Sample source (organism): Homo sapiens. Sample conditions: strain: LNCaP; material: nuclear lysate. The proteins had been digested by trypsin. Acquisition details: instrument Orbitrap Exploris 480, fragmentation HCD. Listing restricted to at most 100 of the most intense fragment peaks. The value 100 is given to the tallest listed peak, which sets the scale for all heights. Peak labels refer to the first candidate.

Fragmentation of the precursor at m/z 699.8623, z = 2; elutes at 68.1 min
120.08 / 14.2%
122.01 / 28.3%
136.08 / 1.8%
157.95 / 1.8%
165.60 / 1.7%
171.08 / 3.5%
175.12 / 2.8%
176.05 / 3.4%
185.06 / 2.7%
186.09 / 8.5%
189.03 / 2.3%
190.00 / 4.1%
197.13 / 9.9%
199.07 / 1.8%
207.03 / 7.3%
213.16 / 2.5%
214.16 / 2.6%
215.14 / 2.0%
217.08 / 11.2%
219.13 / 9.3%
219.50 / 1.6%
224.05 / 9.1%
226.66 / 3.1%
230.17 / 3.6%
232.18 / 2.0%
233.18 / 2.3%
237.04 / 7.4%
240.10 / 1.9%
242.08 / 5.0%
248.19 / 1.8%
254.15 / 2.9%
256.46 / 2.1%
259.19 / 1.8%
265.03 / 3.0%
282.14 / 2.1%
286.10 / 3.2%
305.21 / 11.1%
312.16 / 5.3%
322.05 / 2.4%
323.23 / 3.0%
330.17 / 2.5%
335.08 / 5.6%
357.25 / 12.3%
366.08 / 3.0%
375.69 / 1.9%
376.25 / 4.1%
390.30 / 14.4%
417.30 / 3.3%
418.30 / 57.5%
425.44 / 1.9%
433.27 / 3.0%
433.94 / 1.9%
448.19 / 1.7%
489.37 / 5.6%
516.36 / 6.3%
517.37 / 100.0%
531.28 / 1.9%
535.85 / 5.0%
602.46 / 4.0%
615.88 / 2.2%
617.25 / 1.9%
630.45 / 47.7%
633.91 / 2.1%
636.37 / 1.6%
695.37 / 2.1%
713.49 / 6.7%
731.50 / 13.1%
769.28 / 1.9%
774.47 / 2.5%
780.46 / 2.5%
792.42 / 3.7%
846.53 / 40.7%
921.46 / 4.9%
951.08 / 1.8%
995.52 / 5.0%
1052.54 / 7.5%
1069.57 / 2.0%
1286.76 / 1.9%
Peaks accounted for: 219.13 [y2+]; 769.28 [y7+]; 418.30 [b1+]; 517.37 [b2+]; 630.45 [b3+]; 731.50 [b4+]; 846.53 [b5+]; 995.52 [b6+]; 1052.54 [b7+]; 330.17 [y3-NH3+]; 713.49 [b4-H2O+]; 390.30 [a1+]; 489.37 [a2+]; 602.46 [a3+]; 186.09 [int. GQ]; 197.13 [int. IT-H2O]; 199.07 [int. TD-H2O]; 207.03 [int. C(mmts)G]; 213.16 [int. VI]; 215.14 [int. IT]; 217.08 [int. TD]; 237.04 [int. DC(mmts)-CO]; 265.03 [int. DC(mmts)]; 322.05 [int. DC(mmts)G]; 335.08 [int. C(mmts)GQ]; 366.08 [int. TDC(mmts)]; 305.21 [cleaved tag]
Interpretation: (tmtpro)-IVITDC(mmts)GQLS
How sure: very strong, 99%
Next best: none in contention
PTMs: a TMTpro tag on the N-terminus and methylthio (MMTS) blocking on C6; Monoisotopic mass: 1397.7219 Da; Error: -8.5 ppm; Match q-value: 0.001; Order not fixed by the main ion series: L9-S10